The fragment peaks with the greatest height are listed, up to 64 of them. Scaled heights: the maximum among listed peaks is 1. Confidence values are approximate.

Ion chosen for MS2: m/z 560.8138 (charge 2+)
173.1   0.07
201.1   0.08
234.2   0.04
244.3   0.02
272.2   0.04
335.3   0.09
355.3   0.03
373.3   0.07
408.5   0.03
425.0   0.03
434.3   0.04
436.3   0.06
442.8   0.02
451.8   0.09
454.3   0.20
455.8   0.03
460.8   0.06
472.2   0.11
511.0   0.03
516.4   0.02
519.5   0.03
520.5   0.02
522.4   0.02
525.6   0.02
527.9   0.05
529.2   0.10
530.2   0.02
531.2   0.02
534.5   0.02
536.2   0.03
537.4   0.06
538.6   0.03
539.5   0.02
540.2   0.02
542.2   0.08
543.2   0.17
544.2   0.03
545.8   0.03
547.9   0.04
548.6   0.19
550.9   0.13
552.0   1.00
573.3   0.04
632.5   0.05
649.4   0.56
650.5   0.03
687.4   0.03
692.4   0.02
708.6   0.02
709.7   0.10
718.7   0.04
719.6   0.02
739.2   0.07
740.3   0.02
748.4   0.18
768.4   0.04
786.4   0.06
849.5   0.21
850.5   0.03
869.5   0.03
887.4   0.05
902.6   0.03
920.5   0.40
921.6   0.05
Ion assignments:
mz,ion
234.2,y2 +SK
335.3,y3 +T
434.3,y4 +V
548.6,y5 +N
649.4,y6 +T
748.4,y7 +V
849.5,y8 +T
920.5,y9 +A
201.1,b2 +SL
272.2,b3 +A
373.3,b4 +T
472.2,b5 +V
573.3,b6 +T
687.4,b7 +N
786.4,b8 +V
887.4,b9 +T
902.6,y9-H2O
451.8,y9-H2O++
355.3,b4-H2O
454.3,b5-H2O
768.4,b8-H2O
869.5,b9-H2O
173.1,a2
244.3,a3
552.0,p-H2O++
650.5,y6 isotope
850.5,y8 isotope
921.6,y9 isotope
Assignment: SLATVTNVTSK - confident, 99%
PTMs: none
Monoisotopic mass: 1119.6136 Da
Matched intensity: 71%
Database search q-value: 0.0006
Species: Magallana gigas
Neutral mass: 1119.613 Da
Residues whose order the peaks leave open: S1-L2, S10-K11

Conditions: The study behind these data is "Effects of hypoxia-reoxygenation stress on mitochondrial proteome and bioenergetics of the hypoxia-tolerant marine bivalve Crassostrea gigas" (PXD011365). Sampled organism(s): Magallana gigas. Conditions of this sample: material: gill mitochondria. The digesting enzyme was trypsin. The method of fragmentation was CID. The fragment scans are low resolution (about ±0.5 m/z).